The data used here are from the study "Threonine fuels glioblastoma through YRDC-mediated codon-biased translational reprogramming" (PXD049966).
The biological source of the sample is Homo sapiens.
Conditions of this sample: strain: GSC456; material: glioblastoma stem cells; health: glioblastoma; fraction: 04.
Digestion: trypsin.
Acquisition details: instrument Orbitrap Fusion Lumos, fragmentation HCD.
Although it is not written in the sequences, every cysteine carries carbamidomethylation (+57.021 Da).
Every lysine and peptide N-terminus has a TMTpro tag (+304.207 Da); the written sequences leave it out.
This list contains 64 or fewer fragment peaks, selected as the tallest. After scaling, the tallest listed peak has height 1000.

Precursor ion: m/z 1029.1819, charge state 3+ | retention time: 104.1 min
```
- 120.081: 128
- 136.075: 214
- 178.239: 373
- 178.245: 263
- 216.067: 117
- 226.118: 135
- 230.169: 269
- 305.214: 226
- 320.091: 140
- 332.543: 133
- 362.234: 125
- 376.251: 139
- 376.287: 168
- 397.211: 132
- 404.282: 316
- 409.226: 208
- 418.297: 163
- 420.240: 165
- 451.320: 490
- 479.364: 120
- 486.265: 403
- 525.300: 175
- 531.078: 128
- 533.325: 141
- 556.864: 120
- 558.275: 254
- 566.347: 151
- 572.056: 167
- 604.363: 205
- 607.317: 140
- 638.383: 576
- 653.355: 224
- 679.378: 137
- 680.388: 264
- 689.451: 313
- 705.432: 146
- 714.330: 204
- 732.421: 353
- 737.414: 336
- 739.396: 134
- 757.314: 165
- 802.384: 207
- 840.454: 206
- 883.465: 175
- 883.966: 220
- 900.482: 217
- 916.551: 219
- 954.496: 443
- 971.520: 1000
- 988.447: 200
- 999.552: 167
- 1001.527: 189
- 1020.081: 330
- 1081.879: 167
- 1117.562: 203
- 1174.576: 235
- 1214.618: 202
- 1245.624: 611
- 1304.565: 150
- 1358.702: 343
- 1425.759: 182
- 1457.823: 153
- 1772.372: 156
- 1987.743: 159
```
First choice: GYIW(ox)NYGAIPQTWEDPGHNDK - fairly confident, 90%
Calculated mass: 3084.5227 Da
Mass error: +0.4 ppm
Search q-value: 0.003
Protein: Inorganic pyrophosphatase (PPA1, Q15181)
Location: 89-109
Peaks accounted for: 136.075 = immonium Y, 305.214 = intact tag, 362.234 = b1, 409.226 = y4^2+, 451.320 = y1, 486.265 = y6^2+, 525.300 = b2, 566.347 = y2, 638.383 = b3, 680.388 = y3, 757.314 = PQTWED internal, 840.454 = b4, 954.496 = b5, 971.520 = y6, 1117.562 = b6, 1174.576 = b7, 1245.624 = b8, 1358.702 = b9